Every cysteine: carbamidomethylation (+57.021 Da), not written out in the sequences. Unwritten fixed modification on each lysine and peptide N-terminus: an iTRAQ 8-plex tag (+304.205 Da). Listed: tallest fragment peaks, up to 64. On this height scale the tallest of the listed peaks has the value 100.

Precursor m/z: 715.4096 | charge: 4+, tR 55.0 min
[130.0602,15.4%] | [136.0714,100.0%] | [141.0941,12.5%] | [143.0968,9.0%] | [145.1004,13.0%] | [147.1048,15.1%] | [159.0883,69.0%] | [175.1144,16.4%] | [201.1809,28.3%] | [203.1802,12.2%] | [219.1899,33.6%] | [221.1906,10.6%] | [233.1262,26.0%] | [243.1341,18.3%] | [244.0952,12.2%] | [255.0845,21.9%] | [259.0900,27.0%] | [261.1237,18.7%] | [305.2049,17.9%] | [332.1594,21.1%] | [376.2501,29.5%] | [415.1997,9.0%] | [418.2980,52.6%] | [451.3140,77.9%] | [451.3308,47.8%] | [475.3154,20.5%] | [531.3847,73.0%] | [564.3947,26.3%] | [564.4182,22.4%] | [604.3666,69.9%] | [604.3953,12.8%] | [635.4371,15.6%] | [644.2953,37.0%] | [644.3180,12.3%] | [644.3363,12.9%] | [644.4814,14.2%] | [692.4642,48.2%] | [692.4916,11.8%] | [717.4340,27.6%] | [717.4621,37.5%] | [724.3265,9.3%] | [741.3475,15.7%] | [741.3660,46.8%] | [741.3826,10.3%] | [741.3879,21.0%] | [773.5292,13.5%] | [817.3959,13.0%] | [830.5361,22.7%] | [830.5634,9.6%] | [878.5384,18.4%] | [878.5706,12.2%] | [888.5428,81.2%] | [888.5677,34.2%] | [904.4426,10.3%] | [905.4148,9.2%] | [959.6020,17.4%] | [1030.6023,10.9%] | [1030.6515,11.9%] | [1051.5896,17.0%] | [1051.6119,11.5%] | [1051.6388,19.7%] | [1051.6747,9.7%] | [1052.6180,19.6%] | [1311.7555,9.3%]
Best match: LLIEDYPYAADGLEIWGAIK 0.90
Chemical formula: C121[13C]14H208N28[15N]2O37 | Monoisotopic mass: 2857.5727 Da | Explained intensity: 27% | Cleavages seen: 9 of 19 | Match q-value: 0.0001 | Precursor neutral mass: 2857.609 Da
Ions assigned:
332.1594,internal-PYA
418.2980,b1
451.3140,y1
531.3847,b2
564.3947,y2
635.4371,y3
692.4642,y4
878.5384,y5
888.5428,b5
1051.5896,b6

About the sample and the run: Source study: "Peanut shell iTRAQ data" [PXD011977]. The sample was prepared from Arachis hypogaea. Protease used: trypsin. MS/MS acquired on TripleTOF 5600.